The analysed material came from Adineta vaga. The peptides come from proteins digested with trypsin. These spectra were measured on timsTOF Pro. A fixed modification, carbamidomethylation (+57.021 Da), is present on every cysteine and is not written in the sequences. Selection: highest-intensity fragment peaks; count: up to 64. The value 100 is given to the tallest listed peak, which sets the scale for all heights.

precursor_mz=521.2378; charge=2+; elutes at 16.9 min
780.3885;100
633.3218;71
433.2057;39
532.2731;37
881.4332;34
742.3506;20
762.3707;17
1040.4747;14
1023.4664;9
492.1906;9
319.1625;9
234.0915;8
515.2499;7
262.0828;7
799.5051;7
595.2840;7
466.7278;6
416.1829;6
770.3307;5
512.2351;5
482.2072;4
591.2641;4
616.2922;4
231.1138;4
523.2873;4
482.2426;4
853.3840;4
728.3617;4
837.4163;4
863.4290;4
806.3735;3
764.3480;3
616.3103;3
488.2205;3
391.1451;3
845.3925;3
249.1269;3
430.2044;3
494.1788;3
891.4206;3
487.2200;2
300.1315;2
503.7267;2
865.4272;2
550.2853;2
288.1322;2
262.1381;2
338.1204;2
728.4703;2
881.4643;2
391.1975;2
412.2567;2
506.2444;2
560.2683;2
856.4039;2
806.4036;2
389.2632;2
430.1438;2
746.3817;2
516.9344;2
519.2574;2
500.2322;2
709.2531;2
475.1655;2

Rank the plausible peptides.
CTFTVNGDK
Certainty: 99%

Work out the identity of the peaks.
234.0915 [a2] | 262.0828 [b2] | 262.1381 [y2] | 319.1625 [y3] | 391.1451 [b3-H2O] | 416.1829 [y4-NH3] | 433.2057 [y4] | 492.1906 [b4-H2O] | 512.2351 [precursor-H2O(2+)] | 515.2499 [y5-NH3] | 532.2731 [y5] | 591.2641 [b5-H2O] | 616.2922 [y6-NH3] | 633.3218 [y6] | 762.3707 [y7-H2O] | 780.3885 [y7] | 863.4290 [y8-H2O] | 881.4332 [y8]

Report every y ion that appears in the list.
y2, y3, y4, y5, y6, y7 and y8.